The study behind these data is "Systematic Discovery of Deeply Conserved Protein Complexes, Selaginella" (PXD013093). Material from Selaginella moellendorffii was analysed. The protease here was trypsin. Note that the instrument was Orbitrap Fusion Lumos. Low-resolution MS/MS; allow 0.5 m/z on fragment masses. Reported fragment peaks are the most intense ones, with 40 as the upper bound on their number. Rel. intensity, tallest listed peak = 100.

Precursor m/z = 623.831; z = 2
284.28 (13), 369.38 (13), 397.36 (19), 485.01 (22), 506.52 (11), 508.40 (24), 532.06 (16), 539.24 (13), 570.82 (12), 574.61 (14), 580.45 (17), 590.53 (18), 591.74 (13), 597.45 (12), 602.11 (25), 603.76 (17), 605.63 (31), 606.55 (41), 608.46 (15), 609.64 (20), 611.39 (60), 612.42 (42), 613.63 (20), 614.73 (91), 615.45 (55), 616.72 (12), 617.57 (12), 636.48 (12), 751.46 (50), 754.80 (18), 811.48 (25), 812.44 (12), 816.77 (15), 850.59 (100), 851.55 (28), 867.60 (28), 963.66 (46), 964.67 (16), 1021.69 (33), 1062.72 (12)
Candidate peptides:
  SPVIVDSSSDLK [0.99]
Modifications: none
Formula: C53H91N13O21
Backbone bonds with an ion: 6 of 11
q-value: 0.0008
Order not shown by the fragments: S7-K12
Fragment assignments: b3 284.28, a4 369.38, b4 397.36, y10^2+ 532.06, y11^2+ 580.45, b6 611.39, prec-18^2+ 614.73, y6 636.48, y7 751.46, y8 850.59, y8 iso1 851.55, y9 963.66, y9 iso1 964.67, y10 1062.72